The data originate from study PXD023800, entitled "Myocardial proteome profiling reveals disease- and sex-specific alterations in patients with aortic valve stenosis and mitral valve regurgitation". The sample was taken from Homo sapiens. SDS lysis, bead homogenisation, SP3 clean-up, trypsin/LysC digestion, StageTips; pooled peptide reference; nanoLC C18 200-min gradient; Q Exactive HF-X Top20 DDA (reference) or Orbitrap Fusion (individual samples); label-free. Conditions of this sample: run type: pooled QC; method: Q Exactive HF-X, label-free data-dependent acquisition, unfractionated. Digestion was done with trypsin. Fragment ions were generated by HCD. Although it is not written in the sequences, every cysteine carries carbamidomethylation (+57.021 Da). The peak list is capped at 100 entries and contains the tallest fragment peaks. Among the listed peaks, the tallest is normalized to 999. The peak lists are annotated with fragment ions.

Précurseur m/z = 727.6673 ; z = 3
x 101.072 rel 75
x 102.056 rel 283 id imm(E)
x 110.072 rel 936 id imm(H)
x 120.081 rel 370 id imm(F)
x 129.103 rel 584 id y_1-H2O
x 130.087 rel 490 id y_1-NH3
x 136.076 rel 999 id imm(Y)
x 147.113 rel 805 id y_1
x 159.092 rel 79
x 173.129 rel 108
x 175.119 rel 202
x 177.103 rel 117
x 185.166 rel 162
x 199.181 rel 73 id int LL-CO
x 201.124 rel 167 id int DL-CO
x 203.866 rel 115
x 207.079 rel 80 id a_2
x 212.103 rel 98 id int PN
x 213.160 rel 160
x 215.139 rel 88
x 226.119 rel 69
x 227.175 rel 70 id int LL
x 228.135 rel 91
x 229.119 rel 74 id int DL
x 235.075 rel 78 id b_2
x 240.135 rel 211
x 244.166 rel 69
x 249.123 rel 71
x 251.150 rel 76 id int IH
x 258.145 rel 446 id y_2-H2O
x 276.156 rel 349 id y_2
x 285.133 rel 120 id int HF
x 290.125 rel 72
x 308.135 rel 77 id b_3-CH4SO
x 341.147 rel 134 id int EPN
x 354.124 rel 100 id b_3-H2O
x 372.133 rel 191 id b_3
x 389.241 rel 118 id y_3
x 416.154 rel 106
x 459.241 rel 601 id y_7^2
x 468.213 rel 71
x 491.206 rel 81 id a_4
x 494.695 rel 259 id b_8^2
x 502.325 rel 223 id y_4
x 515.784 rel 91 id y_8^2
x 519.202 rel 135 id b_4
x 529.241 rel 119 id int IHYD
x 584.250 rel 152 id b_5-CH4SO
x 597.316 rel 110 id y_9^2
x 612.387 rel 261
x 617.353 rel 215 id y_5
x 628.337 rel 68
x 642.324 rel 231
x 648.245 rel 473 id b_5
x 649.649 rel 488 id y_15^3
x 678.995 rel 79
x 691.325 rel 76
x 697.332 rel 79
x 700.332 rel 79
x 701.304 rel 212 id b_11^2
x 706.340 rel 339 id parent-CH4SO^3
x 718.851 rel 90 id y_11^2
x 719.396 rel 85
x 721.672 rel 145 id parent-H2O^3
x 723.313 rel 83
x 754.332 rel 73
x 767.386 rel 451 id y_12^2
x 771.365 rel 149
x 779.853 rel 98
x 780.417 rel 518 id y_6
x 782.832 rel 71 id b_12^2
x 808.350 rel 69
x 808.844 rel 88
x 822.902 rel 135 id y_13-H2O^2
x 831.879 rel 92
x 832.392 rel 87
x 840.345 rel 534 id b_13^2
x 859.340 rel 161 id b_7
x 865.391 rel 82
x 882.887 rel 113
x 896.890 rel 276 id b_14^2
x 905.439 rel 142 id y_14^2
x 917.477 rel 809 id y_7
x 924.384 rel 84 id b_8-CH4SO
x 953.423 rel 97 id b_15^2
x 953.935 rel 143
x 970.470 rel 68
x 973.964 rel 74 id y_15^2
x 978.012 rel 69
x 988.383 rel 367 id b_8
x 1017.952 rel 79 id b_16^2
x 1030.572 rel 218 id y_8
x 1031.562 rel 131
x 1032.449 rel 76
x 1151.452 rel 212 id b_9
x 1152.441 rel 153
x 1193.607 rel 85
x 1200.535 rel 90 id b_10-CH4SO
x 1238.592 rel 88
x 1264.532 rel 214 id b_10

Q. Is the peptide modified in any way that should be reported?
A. Modified: yes (oxidation on M1).

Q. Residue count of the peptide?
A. 17 amino acid residues.

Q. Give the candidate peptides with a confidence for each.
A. M(ox)SHFEPNEYIHYDLLEK
Certainty: firm
Next best: none